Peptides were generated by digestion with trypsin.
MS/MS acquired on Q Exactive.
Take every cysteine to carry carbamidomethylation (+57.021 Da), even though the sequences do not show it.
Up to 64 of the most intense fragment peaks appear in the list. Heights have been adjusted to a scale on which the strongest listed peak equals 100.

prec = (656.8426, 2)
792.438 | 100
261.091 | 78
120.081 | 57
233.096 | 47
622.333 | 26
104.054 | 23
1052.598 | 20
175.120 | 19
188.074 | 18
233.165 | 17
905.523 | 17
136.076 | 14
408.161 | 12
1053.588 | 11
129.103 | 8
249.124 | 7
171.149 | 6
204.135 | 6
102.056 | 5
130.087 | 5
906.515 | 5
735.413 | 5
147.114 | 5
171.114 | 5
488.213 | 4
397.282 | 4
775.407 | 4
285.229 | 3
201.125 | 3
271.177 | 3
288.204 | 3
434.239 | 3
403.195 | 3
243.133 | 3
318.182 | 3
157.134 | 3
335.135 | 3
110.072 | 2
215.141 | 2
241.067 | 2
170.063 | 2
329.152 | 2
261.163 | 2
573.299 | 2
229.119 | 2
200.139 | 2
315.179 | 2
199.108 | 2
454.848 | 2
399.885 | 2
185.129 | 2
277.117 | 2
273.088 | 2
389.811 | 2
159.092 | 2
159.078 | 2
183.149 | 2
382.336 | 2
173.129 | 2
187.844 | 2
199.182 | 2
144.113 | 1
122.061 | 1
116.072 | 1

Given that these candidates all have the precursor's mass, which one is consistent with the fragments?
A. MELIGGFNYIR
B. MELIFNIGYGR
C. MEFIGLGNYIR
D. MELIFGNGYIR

Answer: C
b and y ion matches: 4 for A, 3 for B, 9 for C and 5 for D.

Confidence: 0.99
Fragment annotation: y1 at 175.12; y2 at 288.20; y5 at 622.33; y6 at 735.41; y7 at 792.44; y8 at 905.52; y9 at 1052.60; b2 at 261.09; b3 at 408.16; y2-NH3 at 271.18; y3-NH3 at 434.24; y7-NH3 at 775.41; a2 at 233.10; int. IG at 171.11; int. FI-CO at 233.17; int. EF-CO at 249.12; int. FI at 261.16; int. EF at 277.12; int. FIG at 318.18; int. GNY at 335.14; imm. E at 102.06; imm. M at 104.05; imm. F at 120.08; imm. Y at 136.08